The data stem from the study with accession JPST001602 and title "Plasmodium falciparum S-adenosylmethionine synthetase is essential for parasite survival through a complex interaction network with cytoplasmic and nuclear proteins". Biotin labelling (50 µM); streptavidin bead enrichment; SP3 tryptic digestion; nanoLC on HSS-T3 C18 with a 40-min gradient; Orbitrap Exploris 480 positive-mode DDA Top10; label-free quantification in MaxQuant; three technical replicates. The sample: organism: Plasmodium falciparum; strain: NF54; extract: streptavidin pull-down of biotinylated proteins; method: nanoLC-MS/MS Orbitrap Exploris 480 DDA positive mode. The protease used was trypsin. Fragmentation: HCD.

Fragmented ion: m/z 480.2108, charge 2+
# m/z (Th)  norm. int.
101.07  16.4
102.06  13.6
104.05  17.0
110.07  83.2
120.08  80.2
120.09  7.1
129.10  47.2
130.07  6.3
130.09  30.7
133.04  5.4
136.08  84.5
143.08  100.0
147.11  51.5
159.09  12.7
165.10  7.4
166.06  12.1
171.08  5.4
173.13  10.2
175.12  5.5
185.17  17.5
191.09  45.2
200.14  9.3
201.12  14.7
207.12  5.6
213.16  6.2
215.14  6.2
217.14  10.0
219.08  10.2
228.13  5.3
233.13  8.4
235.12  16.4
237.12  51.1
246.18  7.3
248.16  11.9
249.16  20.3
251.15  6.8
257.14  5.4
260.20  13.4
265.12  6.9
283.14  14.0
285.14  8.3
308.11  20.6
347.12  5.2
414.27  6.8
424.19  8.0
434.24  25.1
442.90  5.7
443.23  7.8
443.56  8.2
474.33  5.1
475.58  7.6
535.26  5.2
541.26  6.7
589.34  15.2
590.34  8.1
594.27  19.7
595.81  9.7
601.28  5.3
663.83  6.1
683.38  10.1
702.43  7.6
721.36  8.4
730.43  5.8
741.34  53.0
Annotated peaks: 147.11 = y1 +K | 248.16 = y2 +T | 434.24 = y3 +W | 594.27 = y4 +C[+57.0215] | 741.34 = y5 +F | 219.08 = b2 +SM | 129.10 = y1-H2O | 130.09 = y1-NH3 | 191.09 = a2 | 104.05 = imm(M) | 120.08 = imm(F) | 133.04 = imm(C(cam)) | 159.09 = imm(W)
Suggested sequence: SMFC[+57.0215]WTK
Confidence: secure
Formula: C43H62N10O11S2
Theoretical neutral mass: 958.4041 Da
Mass error: +3.1 ppm
Cleavages seen: 5 of 6
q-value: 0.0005
Observed mass: 958.407 Da